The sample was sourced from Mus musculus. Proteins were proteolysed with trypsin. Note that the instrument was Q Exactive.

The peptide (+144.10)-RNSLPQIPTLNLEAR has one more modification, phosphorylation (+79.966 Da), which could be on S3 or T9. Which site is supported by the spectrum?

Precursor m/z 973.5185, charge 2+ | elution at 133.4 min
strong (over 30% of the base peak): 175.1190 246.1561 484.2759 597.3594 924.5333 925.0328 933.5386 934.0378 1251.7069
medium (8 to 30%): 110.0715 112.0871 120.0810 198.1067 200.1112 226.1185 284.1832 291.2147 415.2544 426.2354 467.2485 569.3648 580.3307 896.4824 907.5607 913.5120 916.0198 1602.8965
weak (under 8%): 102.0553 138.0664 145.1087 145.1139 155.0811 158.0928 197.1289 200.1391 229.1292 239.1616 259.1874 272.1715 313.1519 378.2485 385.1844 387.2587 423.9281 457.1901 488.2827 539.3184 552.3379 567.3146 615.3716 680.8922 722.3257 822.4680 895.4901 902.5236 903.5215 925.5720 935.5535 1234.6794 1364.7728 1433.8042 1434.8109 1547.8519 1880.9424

It sits on S3: (+144.10)-RNS(+79.97)LPQIPTLNLEAR. S3, not T9, is consistent with y8 at 913.5120 and y11 at 1251.7069.

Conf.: near certain
Explained peaks:
102.0553 → immonium E
112.0871 → immonium R-NH3
145.1087 → whole tag
158.0928 → y1-NH3
175.1190 → y1
226.1185 → internal-PQ
229.1292 → y2-NH3
246.1561 → y2
387.2587 → a2
415.2544 → b2
426.2354 → internal-PTLN
484.2759 → b3-H3PO4
488.2827 → y4
539.3184 → internal-PTLNL
597.3594 → b4-H3PO4
680.8922 → b11-H3PO4²⁺
822.4680 → b6-H3PO4
896.4824 → y8-NH3
913.5120 → y8
924.5333 → precursor-H3PO4²⁺
925.0328 → precursor-H3PO4²⁺ 13C
935.5535 → b7-H3PO4
1234.6794 → y11-NH3
1251.7069 → y11
1433.8042 → y13-H3PO4
1434.8109 → y13-H3PO4 13C
1547.8519 → y14-H3PO4
1602.8965 → b13-H3PO4